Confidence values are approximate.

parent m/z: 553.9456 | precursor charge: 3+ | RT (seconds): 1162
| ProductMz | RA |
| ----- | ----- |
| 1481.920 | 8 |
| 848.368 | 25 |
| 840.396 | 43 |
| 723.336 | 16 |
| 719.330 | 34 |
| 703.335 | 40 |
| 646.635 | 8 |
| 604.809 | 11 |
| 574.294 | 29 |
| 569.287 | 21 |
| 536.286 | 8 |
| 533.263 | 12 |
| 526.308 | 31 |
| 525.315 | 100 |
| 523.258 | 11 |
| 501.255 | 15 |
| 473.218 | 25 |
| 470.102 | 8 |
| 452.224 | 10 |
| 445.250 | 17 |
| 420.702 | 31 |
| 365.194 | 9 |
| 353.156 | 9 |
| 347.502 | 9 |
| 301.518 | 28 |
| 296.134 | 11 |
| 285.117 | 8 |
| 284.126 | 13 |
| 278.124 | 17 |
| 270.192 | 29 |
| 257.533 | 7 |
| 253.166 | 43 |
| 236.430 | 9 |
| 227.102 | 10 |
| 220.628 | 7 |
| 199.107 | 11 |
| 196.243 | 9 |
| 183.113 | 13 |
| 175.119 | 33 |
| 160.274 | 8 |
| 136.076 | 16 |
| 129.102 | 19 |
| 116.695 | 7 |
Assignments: {"175.119": "y1", "445.250": "y4", "574.294": "y5", "703.335": "y6", "840.396": "y7", "420.702": "y7^2+", "569.287": "y10^2+", "604.809": "y11^2+", "501.255": "y14^3+", "296.134": "b3", "353.156": "b4", "452.224": "b5", "523.258": "b6", "278.124": "b3-H2O", "365.194": "internal-AHGV"}
Hits: {"SAHGVAPTVHEEAAQR": 0.99}
Precursor error: +1.5 ppm; Bond coverage: 10 of 15; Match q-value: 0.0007; Neutral mass: 1658.815 Da

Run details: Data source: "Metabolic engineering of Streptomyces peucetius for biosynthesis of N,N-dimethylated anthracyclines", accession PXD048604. The sample is from Streptomyces peucetius subsp. caesius. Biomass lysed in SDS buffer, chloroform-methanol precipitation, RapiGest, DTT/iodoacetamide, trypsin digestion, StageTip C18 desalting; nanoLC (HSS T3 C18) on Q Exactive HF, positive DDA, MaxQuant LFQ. The digestion used trypsin. Note that the data were acquired on Q Exactive HF with HCD fragmentation.